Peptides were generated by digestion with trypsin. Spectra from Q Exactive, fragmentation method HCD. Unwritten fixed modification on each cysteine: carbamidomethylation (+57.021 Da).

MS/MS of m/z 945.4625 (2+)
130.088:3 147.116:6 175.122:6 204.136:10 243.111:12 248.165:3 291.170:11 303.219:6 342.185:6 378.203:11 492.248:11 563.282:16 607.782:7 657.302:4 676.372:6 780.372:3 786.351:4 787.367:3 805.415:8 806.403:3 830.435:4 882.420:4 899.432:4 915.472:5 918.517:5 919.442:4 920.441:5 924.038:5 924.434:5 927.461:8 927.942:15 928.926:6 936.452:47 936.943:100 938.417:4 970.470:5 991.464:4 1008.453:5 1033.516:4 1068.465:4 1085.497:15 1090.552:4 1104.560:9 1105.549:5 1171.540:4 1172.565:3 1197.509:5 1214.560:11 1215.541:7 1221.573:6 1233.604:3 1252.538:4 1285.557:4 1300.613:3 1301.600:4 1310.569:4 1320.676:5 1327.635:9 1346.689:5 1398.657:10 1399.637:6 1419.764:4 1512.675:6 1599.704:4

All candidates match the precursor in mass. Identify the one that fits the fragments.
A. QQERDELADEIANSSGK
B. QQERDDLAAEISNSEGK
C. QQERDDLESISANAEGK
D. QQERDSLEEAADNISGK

Answer: A
Totals of matched b and y ions: 18 for A, 3 for B, 6 for C and 5 for D.

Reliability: confident, 99%
Peak assignments:
936.943: precursor-NH3^2
936.452: precursor-H2O^2
563.282: y6
1085.497: b9
378.203: y4
492.248: y5
1214.560: b10
291.170: y3
204.136: y2
1398.657: b12
1104.560: y11
1327.635: b11
805.415: y8
607.782: b10^2
147.116: y1
676.372: y7
1197.509: b10-NH3
970.470: b8
920.441: y9
786.351: b6
899.432: b7
657.302: b5
991.464: y10
882.420: b7-NH3
1068.465: b9-NH3
1233.604: y12
130.088: y1-NH3